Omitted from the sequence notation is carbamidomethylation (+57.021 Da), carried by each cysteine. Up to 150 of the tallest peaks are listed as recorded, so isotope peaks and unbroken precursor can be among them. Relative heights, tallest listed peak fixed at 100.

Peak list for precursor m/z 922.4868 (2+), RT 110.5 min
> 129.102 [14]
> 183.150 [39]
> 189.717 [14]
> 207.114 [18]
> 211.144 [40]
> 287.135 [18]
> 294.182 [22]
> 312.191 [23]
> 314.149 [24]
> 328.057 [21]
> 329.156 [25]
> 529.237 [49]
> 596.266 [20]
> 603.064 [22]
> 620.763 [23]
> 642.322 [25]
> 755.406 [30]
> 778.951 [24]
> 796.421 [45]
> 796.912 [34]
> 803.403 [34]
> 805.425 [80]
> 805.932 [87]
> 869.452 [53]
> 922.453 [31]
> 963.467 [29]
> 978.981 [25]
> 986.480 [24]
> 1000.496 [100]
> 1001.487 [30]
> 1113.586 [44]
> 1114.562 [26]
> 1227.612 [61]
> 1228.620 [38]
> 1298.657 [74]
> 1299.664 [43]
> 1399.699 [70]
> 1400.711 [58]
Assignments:
183.150: PL-CO internal
207.114: a_2
211.144: PL internal
287.135: TAN internal
294.182: PLT-H2O internal
312.191: PLT internal
314.149: b_3-H2O
329.156: y_3
529.237: y_5
642.322: y_6
755.406: y_7
796.421: y_15-H2O^2
796.912: y_15-NH3^2
805.425: y_15^2
805.932: y_15^2 isotope
869.452: y_8
1000.496: y_9
1113.586: y_10
1227.612: y_11
1228.620: y_11 isotope
1298.657: y_12
1299.664: y_12 isotope
1399.699: y_13
1400.711: y_13 isotope
Rank 1: FSPLTANLMNLLAEN(-nh3)GR (0.70)
Precursor neutral mass: 1842.959 Da

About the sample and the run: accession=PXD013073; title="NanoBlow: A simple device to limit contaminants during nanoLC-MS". The sample was obtained from Mus musculus. The study tests a simple gas-curtain device (NanoBlow) that keeps contaminant ions out of the mass spectrometer inlet during nanoLC-MS. A mouse brain tryptic digest was injected repeatedly at two peptide loads to follow contaminant build-up and peptide identifications over many injections. Recorded for this sample: material: brain tryptic digest; dose: 100 ng peptide injected. The enzyme used for digestion was trypsin. Acquired on Q Exactive with HCD.